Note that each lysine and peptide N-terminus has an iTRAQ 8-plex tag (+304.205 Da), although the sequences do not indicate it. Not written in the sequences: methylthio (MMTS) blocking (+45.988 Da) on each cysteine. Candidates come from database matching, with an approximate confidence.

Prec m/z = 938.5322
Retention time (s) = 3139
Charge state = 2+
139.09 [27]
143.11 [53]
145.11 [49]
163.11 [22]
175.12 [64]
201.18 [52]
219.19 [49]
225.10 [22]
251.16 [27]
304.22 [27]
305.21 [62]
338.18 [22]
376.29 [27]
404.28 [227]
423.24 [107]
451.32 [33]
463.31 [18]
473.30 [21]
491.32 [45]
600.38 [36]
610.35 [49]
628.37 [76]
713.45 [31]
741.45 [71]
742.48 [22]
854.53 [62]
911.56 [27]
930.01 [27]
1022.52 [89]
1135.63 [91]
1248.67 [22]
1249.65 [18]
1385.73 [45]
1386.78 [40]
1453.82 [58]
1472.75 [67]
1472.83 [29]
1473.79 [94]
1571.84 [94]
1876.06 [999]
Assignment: VSHLLGINVTDFTR, 99%
Calculated mass: 1875.0521 Da
Matched intensity: 75%
Source protein: Myosin-9 (MYH9, P35579)
Location: 374-387
Taxon: Homo sapiens
Measured neutral mass: 1875.050 Da
Order not fixed by the main ion series: I7-D11, F12-T13
Marked peaks: 175.12 [y1]; 423.24 [y3]; 1022.52 [y9]; 1135.63 [y10]; 1248.67 [y11]; 1385.73 [y12]; 404.28 [b1]; 491.32 [b2]; 628.37 [b3]; 741.45 [b4]; 854.53 [b5]; 911.56 [b6]; 1453.82 [b11]; 473.30 [b2-H2O]; 610.35 [b3-H2O]; 376.29 [a1]; 463.31 [a2]; 600.38 [a3]; 930.01 [prec-NH3^2]; 1876.06 [prec]; 338.18 [internal SHL]; 305.21 [whole tag]

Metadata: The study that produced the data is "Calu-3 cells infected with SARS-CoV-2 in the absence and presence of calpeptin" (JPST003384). The analysed material came from Homo sapiens. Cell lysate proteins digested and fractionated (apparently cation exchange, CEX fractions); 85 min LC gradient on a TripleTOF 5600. Recorded for this sample: strain: Calu-3; material: cells. Protease: trypsin. Measured on TripleTOF 5600.